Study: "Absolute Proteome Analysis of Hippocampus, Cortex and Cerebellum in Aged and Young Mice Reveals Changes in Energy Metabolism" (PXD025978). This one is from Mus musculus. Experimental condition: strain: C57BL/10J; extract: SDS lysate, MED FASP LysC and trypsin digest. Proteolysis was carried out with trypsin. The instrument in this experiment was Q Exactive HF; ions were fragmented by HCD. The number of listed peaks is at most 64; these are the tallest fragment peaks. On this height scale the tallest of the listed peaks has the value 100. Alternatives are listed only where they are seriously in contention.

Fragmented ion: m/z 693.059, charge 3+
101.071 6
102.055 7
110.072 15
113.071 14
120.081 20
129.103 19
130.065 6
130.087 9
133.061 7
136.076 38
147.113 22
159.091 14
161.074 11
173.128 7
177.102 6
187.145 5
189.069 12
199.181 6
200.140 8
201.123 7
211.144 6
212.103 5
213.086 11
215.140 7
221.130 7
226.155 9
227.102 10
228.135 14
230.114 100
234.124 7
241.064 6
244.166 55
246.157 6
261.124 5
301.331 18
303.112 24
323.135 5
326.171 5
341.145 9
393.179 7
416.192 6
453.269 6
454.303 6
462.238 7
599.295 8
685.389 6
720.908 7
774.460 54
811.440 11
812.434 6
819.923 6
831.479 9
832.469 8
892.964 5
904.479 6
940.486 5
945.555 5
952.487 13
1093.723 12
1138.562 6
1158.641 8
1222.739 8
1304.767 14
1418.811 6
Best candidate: GMNLNPEVEGTLIRVPIPK
Est. probability: 90%
Modifications: none
Elemental formula: C92H157N25O27S
Intensity explained: 36%
Organism: Mus musculus
Measured neutral mass: 2076.155 Da
Fragment assignments:
y1	147.113
y2	244.166
y4	454.303
y10	1093.723
y11	1222.739
y14^2	774.460
y15^2	831.479
b2	189.069
b3	303.112
b4	416.192
b15^2	812.434
y1-18	129.103
y1-17	130.087
y2-18	226.155
a2	161.074
internal NPE-18	323.135
internal PEV	326.171
internal NPE	341.145
E immonium	102.055